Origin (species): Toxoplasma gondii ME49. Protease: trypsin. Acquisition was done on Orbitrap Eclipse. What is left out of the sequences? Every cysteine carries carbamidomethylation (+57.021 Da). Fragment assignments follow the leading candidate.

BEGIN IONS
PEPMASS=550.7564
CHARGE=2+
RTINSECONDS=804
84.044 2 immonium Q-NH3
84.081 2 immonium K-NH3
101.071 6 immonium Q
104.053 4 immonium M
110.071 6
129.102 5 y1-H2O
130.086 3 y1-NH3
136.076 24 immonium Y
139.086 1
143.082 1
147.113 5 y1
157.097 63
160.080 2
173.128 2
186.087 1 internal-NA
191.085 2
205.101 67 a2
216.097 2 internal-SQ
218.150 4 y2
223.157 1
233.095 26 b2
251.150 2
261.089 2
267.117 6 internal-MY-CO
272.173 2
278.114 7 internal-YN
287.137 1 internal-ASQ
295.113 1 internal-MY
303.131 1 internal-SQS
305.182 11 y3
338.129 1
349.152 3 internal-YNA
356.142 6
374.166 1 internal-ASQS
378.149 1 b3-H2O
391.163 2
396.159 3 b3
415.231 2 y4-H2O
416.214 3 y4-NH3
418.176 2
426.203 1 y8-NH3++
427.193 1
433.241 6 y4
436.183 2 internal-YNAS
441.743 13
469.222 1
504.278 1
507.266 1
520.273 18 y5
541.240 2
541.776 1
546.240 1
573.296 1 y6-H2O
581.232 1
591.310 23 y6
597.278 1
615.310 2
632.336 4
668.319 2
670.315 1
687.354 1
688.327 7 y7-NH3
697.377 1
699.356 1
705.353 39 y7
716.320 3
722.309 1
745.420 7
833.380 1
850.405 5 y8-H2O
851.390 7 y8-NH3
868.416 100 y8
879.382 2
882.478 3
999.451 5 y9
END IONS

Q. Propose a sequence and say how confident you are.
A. TMYNASQSAK
Estimated probability: 0.99